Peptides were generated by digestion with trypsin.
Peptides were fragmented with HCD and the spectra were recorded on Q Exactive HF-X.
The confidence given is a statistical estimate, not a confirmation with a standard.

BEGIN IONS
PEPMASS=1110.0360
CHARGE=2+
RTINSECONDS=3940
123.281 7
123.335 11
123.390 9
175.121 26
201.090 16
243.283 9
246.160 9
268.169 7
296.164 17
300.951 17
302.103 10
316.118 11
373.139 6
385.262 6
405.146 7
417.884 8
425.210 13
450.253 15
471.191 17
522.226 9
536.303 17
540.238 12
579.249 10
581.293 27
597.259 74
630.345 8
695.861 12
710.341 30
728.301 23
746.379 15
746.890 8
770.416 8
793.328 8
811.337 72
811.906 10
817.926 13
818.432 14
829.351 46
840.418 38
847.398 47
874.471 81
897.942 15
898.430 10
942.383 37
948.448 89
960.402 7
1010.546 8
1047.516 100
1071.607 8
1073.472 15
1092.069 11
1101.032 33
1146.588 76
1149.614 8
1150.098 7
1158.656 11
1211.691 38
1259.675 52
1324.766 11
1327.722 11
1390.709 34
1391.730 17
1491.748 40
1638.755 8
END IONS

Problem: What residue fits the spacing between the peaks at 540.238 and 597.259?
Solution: The gap equals 57.021 and corresponds to glycine (G), which has a residue mass of 57.021.

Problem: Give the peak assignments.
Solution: 175.121 is y1 +R, 246.160 is y2 +A, 450.253 is y4 +GF, 581.293 is y5 +M, 710.341 is y6 +E, 847.398 is y7 +H, 948.448 is y8 +T, 1047.516 is y9 +V, 1146.588 is y10 +V, 1259.675 is y11 +L, 630.345 is y11^2+, 1390.709 is y12 +M, 695.861 is y12^2+, 746.379 is y13^2+ +T, 811.906 is y14^2+ +M, 840.418 is y15^2+ +G, 296.164 is b3 +[Gln->pyro-Glu]-QLA, 425.210 is b4 +E, 540.238 is b5 +D, 597.259 is b6 +G, 728.301 is b7 +M, 829.351 is b8 +T, 960.402 is b9 +M, 1073.472 is b10 +L, 1638.755 is b15, 522.226 is b5-18, 579.249 is b6-18, 811.337 is b8-18, 942.383 is b9-18, 268.169 is a3, 1101.032 is prec-18^2+, 201.090 is internal AE, 302.103 is internal EDG, 316.118 is internal AED, 373.139 is internal AEDG, 405.146 is internal DGMT

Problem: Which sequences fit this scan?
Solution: [Gln->pyro-Glu]-QLAEDGMTMLVVTHEMGFAR
Confidence in the match: 99%

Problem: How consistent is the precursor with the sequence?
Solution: Theoretical m/z = 1110.0183, thus error = +15.9 ppm.